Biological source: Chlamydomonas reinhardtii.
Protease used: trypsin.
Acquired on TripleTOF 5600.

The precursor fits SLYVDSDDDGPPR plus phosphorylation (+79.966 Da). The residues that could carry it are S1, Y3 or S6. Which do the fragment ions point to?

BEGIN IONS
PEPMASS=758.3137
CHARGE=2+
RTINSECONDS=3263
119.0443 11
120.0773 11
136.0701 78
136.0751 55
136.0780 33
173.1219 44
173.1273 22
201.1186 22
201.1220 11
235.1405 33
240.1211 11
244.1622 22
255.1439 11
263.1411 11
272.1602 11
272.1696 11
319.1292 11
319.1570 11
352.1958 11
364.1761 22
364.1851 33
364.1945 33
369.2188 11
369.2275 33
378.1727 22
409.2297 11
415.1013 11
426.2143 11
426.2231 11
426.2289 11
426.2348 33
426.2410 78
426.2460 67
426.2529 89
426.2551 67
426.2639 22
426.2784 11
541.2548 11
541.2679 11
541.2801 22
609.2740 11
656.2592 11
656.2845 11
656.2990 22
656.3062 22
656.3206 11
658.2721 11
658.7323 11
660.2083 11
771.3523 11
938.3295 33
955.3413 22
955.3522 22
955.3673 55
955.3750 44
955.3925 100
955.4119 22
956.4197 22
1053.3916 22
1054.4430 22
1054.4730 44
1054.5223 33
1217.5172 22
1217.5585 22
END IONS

Localization to S6 is in line with b3 at 364.1851 and y8 at 938.3295; localization to Y3 is not. b2 at 201.1220, b3 at 364.1851 and y8 at 938.3295 will fit S6 but will not fit S1. S6 is the modified position, so the peptide reads SLYVDS(+79.97)DDDGPPR.

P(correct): 99%
Marked peaks: 272.1696 -> y2; 369.2275 -> y3; 426.2460 -> y4; 541.2679 -> y5; 656.2990 -> y6; 938.3295 -> y8; 201.1220 -> b2; 364.1851 -> b3; 255.1439 -> y2-17; 352.1958 -> y3-17; 955.3750 -> y9-98; 1054.4430 -> y10-98; 1217.5172 -> y11-98; 173.1273 -> a2; 136.0751 -> imm. Y